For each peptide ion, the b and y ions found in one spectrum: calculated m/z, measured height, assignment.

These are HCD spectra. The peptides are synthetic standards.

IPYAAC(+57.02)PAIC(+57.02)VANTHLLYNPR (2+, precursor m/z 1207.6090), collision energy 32
* MZ=1738.9058|INT=100.0 [y15]
* MZ=1457.7318|INT=67.0 [y12]
* MZ=1198.6327|INT=43.0 [y10]
* MZ=516.2817|INT=35.0 [b5]
* MZ=676.3123|INT=33.0 [b6]
* MZ=445.2445|INT=31.0 [b4]
* MZ=662.3621|INT=31.0 [y5]
* MZ=272.1717|INT=30.0 [y2]
* MZ=869.9565|INT=30.0 [y15²⁺]
* MZ=386.2146|INT=26.0 [y3]
* MZ=549.2780|INT=26.0 [y4]
* MZ=912.5050|INT=24.0 [y7]
* MZ=1127.5956|INT=21.0 [y9]
* MZ=211.1441|INT=20.0 [b2]
* MZ=374.2074|INT=20.0 [b3]
* MZ=775.4461|INT=20.0 [y6]
* MZ=1297.7012|INT=20.0 [y11]
* MZ=1898.9364|INT=20.0 [y16]
* MZ=844.4022|INT=19.0 [b8]
* MZ=1151.0670|INT=19.0 [y20²⁺]
* MZ=1570.8159|INT=18.0 [y13]
* MZ=949.9718|INT=17.0 [y16²⁺]
* MZ=1013.5527|INT=16.0 [y8]
* MZ=957.4863|INT=13.0 [b9]
* MZ=1641.8530|INT=10.0 [y14]
* MZ=1969.9735|INT=10.0 [y17]
* MZ=175.1190|INT=8.0 [y1]
* MZ=785.9116|INT=6.0 [y13²⁺]
* MZ=1021.0090|INT=6.0 [y18²⁺]
* MZ=729.3695|INT=5.0 [y12²⁺]
* MZ=985.4904|INT=5.0 [y17²⁺]
* MZ=1752.8560|INT=5.0 [b16]
* MZ=1102.5406|INT=4.0 [y19²⁺]
* MZ=1639.7720|INT=4.0 [b15]
* MZ=773.3651|INT=3.0 [b7]
* MZ=1117.5168|INT=3.0 [b10]
* MZ=876.9316|INT=2.0 [b16²⁺]

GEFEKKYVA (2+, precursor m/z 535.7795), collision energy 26
* MZ=442.7475|INT=100.0 [y7²⁺]
* MZ=491.2556|INT=96.5 [b8²⁺]
* MZ=187.0713|INT=43.7 [b2]
* MZ=189.1234|INT=24.1 [y2]
* MZ=608.3766|INT=20.7 [y5]
* MZ=882.4356|INT=20.7 [b7]
* MZ=884.4876|INT=18.4 [y7]
* MZ=737.4192|INT=16.1 [y6]
* MZ=334.1397|INT=13.8 [b3]
* MZ=441.7214|INT=12.6 [b7²⁺]
* MZ=719.3723|INT=12.6 [b6]
* MZ=480.2816|INT=10.3 [y4]
* MZ=463.1823|INT=8.0 [b4]
* MZ=507.2687|INT=8.0 [y8²⁺]
* MZ=352.1867|INT=3.4 [y3]
* MZ=591.2773|INT=2.3 [b5]
* MZ=981.5040|INT=2.3 [b8]
* MZ=369.2133|INT=1.1 [y6²⁺]

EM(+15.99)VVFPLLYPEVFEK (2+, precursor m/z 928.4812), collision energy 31
* MZ=748.3876|INT=100.0 [y6]
* MZ=277.0853|INT=71.0 [b2]
* MZ=376.1537|INT=64.0 [b3]
* MZ=1234.6718|INT=64.0 [y10]
* MZ=911.4509|INT=31.0 [y7]
* MZ=475.2221|INT=27.0 [b4]
* MZ=1381.7402|INT=26.0 [y11]
* MZ=423.2238|INT=18.0 [y3]
* MZ=1024.5350|INT=14.0 [y8]
* MZ=522.2922|INT=11.0 [y4]
* MZ=276.1554|INT=5.0 [y2]
* MZ=622.2905|INT=5.0 [b5]
* MZ=1480.8086|INT=5.0 [y12]
* MZ=1137.6190|INT=4.0 [y9]
* MZ=147.1128|INT=3.0 [y1]
* MZ=617.8395|INT=3.0 [y10²⁺]
* MZ=1579.8771|INT=3.0 [y13]
* MZ=651.3348|INT=2.0 [y5]
* MZ=691.3737|INT=2.0 [y11²⁺]
* MZ=945.5114|INT=1.0 [b8]

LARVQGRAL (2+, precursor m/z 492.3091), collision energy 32
* MZ=435.7670|INT=100.0 [y8²⁺]
* MZ=643.3886|INT=17.0 [y6]
* MZ=391.2432|INT=14.0 [b7²⁺]
* MZ=132.1019|INT=11.0 [y1]
* MZ=400.2485|INT=10.0 [y7²⁺]
* MZ=544.3202|INT=9.0 [y5]
* MZ=341.2296|INT=6.0 [b3]
* MZ=185.1284|INT=5.0 [b2]
* MZ=203.1390|INT=5.0 [y2]
* MZ=416.2616|INT=5.0 [y4]
* MZ=568.3566|INT=5.0 [b5]
* MZ=426.7617|INT=2.0 [b8²⁺]
* MZ=440.2980|INT=2.0 [b4]
* MZ=625.3780|INT=2.0 [b6]

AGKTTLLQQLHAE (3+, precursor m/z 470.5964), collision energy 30
* MZ=572.3402|INT=100.0 [b6]
* MZ=356.1565|INT=42.0 [y3]
* MZ=725.3577|INT=29.0 [y6]
* MZ=597.2991|INT=25.0 [y5]
* MZ=685.4243|INT=23.0 [b7]
* MZ=148.0604|INT=21.0 [y1]
* MZ=459.2562|INT=19.0 [b5]
* MZ=469.2405|INT=19.0 [y4]
* MZ=219.0975|INT=7.0 [y2]
* MZ=838.4418|INT=7.0 [y7]
* MZ=257.1608|INT=5.0 [b3]
* MZ=363.1825|INT=5.0 [y6²⁺]

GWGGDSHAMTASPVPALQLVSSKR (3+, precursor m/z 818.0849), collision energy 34
* MZ=1098.6630|INT=100.0 [y10]
* MZ=817.4890|INT=30.0 [y7]
* MZ=549.8351|INT=27.0 [y10²⁺]
* MZ=576.3464|INT=26.0 [y5]
* MZ=1158.4633|INT=25.0 [b12]
* MZ=689.4304|INT=23.0 [y6]
* MZ=930.5731|INT=22.0 [y8]
* MZ=175.1190|INT=20.0 [y1]
* MZ=477.2780|INT=16.0 [y4]
* MZ=1001.6102|INT=16.0 [y9]
* MZ=1354.5845|INT=14.0 [b14]
* MZ=244.1080|INT=11.0 [b2]
* MZ=768.3060|INT=11.0 [b8]
* MZ=899.3464|INT=10.0 [b9]
* MZ=1071.4313|INT=9.0 [b11]
* MZ=1294.7842|INT=8.0 [y12]
* MZ=465.7902|INT=5.0 [y8²⁺]
* MZ=628.2617|INT=5.0 [b13²⁺]
* MZ=1000.3942|INT=5.0 [b10]
* MZ=1197.7313|INT=5.0 [y11]
* MZ=697.2689|INT=4.0 [b7]
* MZ=1255.5160|INT=4.0 [b13]

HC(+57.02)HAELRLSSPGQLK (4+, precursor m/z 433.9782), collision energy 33
* MZ=596.2880|INT=100.0 [b10²⁺]
* MZ=147.1128|INT=89.0 [y1]
* MZ=298.0968|INT=64.0 [b2]
* MZ=673.3251|INT=53.0 [b12²⁺]
* MZ=542.3297|INT=41.0 [y5]
* MZ=260.1969|INT=39.0 [y2]
* MZ=271.6685|INT=34.0 [y5²⁺]
* MZ=614.3564|INT=34.0 [y11²⁺]
* MZ=445.2769|INT=33.0 [y4]
* MZ=549.8351|INT=31.0 [y10²⁺]
* MZ=218.0815|INT=30.0 [b3²⁺]
* MZ=435.1558|INT=26.0 [b3]
* MZ=552.7720|INT=24.0 [b9²⁺]
* MZ=649.8750|INT=24.0 [y12²⁺]
* MZ=397.8611|INT=21.0 [b10³⁺]
* MZ=449.2192|INT=21.0 [b12³⁺]
* MZ=479.2720|INT=16.0 [y13³⁺]
* MZ=302.1451|INT=15.0 [b7³⁺]
* MZ=737.3544|INT=15.0 [b13²⁺]
* MZ=452.7140|INT=11.0 [b7²⁺]
* MZ=253.6001|INT=10.0 [b4²⁺]
* MZ=318.1214|INT=10.0 [b5²⁺]
* MZ=368.8504|INT=9.0 [b9³⁺]
* MZ=433.5858|INT=9.0 [y12³⁺]
* MZ=509.2560|INT=8.0 [b8²⁺]
* MZ=493.2931|INT=6.0 [y9²⁺]
* MZ=506.1929|INT=6.0 [b4]
* MZ=635.2355|INT=6.0 [b5]